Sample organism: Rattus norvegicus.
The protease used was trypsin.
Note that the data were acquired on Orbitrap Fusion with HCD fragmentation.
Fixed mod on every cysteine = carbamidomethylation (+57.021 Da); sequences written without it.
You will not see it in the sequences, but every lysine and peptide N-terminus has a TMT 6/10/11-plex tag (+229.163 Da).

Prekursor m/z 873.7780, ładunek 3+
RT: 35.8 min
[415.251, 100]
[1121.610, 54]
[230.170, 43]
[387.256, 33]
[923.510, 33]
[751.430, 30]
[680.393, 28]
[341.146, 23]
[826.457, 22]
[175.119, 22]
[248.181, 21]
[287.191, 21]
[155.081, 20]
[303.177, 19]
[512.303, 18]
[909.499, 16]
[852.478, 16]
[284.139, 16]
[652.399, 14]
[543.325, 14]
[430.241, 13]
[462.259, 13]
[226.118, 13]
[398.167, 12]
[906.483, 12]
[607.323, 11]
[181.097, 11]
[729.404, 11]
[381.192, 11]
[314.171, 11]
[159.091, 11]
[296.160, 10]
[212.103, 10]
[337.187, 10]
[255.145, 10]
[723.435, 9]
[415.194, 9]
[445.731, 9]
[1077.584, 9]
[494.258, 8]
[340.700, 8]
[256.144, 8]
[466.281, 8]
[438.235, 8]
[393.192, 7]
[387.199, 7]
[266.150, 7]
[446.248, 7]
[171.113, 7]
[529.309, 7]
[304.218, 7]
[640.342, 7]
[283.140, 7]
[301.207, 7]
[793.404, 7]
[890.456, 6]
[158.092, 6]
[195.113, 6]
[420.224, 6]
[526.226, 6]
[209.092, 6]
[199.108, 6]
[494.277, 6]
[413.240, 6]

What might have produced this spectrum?
GQPPAATGPGADGQPTPPWITM[Oxidation]AR
Probability correct: 99%

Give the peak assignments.
y1-NH3+: 158.092
Imm-W: 159.091
y1+: 175.119
int(GPG): 212.103
int(PGA): 226.118
intact tag: 230.170
int(PPA): 266.150
int(GQP): 283.140
b1+: 287.191
int(PTP): 296.160
int(PPAA): 337.187
int(PGAD): 341.146
int(PPW): 381.192
a2+: 387.256
y3+: 393.192
int(DGQP): 398.167
b2+: 415.251
y4-CH4SO+: 430.241
int(PPAAT): 438.235
y7++: 445.731
y8-CH4SO++: 462.259
y8++: 494.258
int(PPWI): 494.277
b3+: 512.303
int(PGADGQ): 526.226
y5-CH4SO+: 543.325
y5+: 607.323
a5+: 652.399
b5+: 680.393
a6+: 723.435
y6-CH4SO+: 729.404
b6+: 751.430
y6+: 793.404
y7-CH4SO+: 826.457
b7+: 852.478
y7+: 890.456
b8+: 909.499
y8-CH4SO+: 923.510
y10-CH4SO+: 1121.610

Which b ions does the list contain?
b1, b2, b3, b5, b6, b7 and b8.

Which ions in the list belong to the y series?
y1, y3, y5, y6, y7 and y8.

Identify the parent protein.
CRACD like (Cracdl, A0A8I6AQQ3), residues 1005 to 1028; the same sequence is also encoded elsewhere (other genes: 1).

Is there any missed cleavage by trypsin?
No, none.